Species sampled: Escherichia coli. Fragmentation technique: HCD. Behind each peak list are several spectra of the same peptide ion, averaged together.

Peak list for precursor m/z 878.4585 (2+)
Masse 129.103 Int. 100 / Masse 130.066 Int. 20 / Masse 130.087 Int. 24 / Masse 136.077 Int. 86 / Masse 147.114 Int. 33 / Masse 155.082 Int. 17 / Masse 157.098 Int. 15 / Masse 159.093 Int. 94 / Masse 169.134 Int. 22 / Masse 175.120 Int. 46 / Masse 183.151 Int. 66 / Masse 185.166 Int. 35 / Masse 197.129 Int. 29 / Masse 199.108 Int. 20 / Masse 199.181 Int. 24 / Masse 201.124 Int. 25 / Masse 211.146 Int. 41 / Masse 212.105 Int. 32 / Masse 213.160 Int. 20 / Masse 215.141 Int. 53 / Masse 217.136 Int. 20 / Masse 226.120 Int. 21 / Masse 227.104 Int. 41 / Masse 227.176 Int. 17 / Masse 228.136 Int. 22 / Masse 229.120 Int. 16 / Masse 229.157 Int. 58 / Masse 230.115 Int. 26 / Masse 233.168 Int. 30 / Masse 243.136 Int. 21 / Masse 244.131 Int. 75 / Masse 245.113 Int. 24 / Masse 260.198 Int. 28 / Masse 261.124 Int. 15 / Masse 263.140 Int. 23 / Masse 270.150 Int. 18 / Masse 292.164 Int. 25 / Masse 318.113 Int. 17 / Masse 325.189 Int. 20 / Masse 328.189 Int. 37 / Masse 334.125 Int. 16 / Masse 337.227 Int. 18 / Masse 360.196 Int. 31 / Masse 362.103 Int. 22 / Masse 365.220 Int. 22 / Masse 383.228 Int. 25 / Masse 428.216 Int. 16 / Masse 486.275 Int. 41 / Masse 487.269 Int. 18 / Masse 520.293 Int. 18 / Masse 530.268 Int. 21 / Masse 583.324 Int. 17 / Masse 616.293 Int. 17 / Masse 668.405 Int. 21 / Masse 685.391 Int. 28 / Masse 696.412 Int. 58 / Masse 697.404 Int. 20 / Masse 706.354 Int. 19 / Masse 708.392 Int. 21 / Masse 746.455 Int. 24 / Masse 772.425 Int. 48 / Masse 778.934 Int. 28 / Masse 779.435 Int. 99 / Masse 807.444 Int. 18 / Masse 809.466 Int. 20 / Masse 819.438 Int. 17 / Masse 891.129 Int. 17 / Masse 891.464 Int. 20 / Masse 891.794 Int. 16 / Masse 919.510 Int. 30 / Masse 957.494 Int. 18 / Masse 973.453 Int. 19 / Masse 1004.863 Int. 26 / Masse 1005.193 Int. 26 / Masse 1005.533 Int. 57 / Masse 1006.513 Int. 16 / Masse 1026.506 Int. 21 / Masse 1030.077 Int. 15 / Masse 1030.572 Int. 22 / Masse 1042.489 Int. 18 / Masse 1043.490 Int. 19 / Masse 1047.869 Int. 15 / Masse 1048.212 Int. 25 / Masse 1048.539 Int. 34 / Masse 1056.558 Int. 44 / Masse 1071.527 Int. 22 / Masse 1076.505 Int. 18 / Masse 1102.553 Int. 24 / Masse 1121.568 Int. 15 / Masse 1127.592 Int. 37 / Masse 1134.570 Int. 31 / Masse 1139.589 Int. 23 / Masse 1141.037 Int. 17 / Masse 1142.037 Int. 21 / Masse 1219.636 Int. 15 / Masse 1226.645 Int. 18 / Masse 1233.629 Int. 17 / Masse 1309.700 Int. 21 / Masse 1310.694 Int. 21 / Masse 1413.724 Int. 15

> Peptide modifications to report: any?
Nope.

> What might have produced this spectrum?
{"IVDMAVAHFSPVNDLK": 0.99}

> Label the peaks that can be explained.
  129.103 y1-H2O
  130.087 y1-NH3
  147.114 y1
  185.166 a2
  213.160 b2
  260.198 y2
  328.189 b3
  530.268 b5
  685.391 y6
  706.354 y13-NH3^2
  772.425 y7
  1056.558 y9
  1071.527 b10
  1127.592 y10

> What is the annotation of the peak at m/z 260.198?
The annotation at m/z 260.198 is y2, which stands for the last 2 residues (LK), charge 1+.

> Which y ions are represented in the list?
y1, y2, y6, y7, y9 and y10.